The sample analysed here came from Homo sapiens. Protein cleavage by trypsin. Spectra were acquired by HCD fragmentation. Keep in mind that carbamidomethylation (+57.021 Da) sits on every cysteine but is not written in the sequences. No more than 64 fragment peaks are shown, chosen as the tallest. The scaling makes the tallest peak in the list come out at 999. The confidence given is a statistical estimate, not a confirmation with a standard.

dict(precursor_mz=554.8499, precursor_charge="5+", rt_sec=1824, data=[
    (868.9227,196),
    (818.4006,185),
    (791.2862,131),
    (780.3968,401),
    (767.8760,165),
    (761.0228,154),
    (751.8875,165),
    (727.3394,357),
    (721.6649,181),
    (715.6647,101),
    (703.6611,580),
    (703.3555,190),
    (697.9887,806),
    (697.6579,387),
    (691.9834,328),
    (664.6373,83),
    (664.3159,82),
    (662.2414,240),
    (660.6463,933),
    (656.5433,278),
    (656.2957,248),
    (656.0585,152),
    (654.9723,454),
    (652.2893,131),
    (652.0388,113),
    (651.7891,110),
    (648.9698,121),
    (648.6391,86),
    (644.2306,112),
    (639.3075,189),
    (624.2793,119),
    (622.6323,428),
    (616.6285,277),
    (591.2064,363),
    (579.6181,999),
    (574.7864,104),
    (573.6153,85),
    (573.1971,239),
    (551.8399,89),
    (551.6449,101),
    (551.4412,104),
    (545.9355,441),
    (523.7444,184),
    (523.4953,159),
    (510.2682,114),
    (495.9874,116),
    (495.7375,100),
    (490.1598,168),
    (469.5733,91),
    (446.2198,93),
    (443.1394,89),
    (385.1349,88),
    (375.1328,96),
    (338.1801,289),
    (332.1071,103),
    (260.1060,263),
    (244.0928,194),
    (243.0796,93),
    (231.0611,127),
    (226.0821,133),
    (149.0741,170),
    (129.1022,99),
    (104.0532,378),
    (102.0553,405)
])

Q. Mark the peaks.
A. 338.18 -> y5^2; 446.22 -> y7^2 +SE; 510.27 -> y8^2 +K; 574.79 -> y9^2 +E; 639.31 -> y10^2 +E; 703.36 -> y11^2 +K; 767.88 -> y12^2 +E; 818.40 -> y13^2 +T; 545.94 -> y13^3; 868.92 -> y14^2 +T; 579.62 -> y14^3; 622.63 -> y15^3 +E; 660.65 -> y16^3 +N; 703.66 -> y17^3 +E; 727.34 -> y18^3 +A; 761.02 -> y19^3 +T; 260.11 -> b2 +MQ; 375.13 -> b3 +N[Deamidated]; 490.16 -> b4 +D; 591.21 -> b5 +T; 662.24 -> b6 +A; 791.29 -> b7 +E; 243.08 -> b2-17; 573.20 -> b5-18; 644.23 -> b6-18; 551.44 -> precursor-17^5; 231.06 -> N[Deamidated]D internal; 244.09 -> QN[Deamidated] internal; 332.11 -> N[Deamidated]DT internal; 102.06 -> imm. E; 104.05 -> imm. M; 551.64 -> precursor-17^5 13C

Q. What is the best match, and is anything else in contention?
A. MQN[Deamidated]DTAENETTEKEEKSESRQER
Assignment confidence: high, 98%
Could also be: none close

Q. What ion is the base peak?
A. m/z 579.6181 represents y14^3, namely the last 14 residues (TTEKEEKSESRQER), charge 3+.

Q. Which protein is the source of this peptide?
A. Caldesmon (CALD1, Q05682), residues 137 to 159.

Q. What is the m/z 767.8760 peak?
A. It is y12^2 at m/z 767.8760: the last 12 residues (EKEEKSESRQER), charge 2+.